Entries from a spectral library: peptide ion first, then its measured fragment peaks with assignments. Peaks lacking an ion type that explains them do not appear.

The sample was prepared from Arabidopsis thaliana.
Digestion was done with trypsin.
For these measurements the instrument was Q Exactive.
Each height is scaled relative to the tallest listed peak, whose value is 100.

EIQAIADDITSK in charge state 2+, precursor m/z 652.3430
    371.1913|15 <b3>
    424.2249|25 <b4-H2O>
    442.2370|13 <b4>
    448.2850|9 <y4>
    522.2745|30 <y10-H2O++>
    563.3094|14 <y5>
    678.3315|25 <y6>
    749.3715|100 <y7>
    862.4543|55 <y8>
    933.4915|72 <y9>
    1044.5251|20 <y10-NH3>
    1061.5522|20 <y10>
Reliability: confident, 99%

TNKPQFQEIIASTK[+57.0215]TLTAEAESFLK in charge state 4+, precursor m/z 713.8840
    487.2415|18 <b8++>
    501.2450|9 <PQFQ internal>
    543.7831|7 <b9++>
    623.3448|11 <y5>
    694.3797|20 <y6>
    697.8792|17 <y12++>
    699.3530|6 <b6-NH3>
    716.3782|9 <b6>
    721.3697|15 <b13-NH3++>
    739.4034|7 <y13-H2O++>
    743.3784|13 <PQFQEI internal>
    748.4081|15 <y13++>
    782.9164|12 <y14-H2O++>
    791.9306|60 <y14++>
    805.4225|7 <y7-H2O>
    818.4363|23 <y15-H2O++>
    823.4247|23 <y7>
    827.4426|100 <y15++>
    844.4340|14 <b7>
    874.9802|14 <y16-H2O++>
    879.8063|7 <y23+++>
    883.9819|79 <y16++>
    894.4606|34 <y8>
    940.5281|17 <y17++>
    973.4777|74 <b8>
    995.5101|55 <y9>
    1005.0464|14 <y18++>
    1086.5614|41 <b9>
    1108.5933|44 <y10>
    1191.6263|8 <y11-H2O>
    1209.6373|93 <y11>
    1394.7527|22 <y12>
    1495.8015|8 <y13>
    1582.8398|18 <y14>
Reliability: probable, 90%

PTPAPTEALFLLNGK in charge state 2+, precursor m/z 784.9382
    544.3474|6 <y5>
    601.8441|52 <y11++>
    676.8874|5 <y13-H2O++>
    691.4167|13 <y6>
    736.4110|10 <y14++>
    804.4932|9 <y7>
    875.5381|13 <y8>
    1105.6294|14 <y10>
    1185.6643|9 <y11-NH3>
    1202.6814|100 <y11>
    1256.6877|11 <y12-NH3>
    1273.7131|15 <y12>
    1370.7701|59 <y13>
Reliability: confident, 99%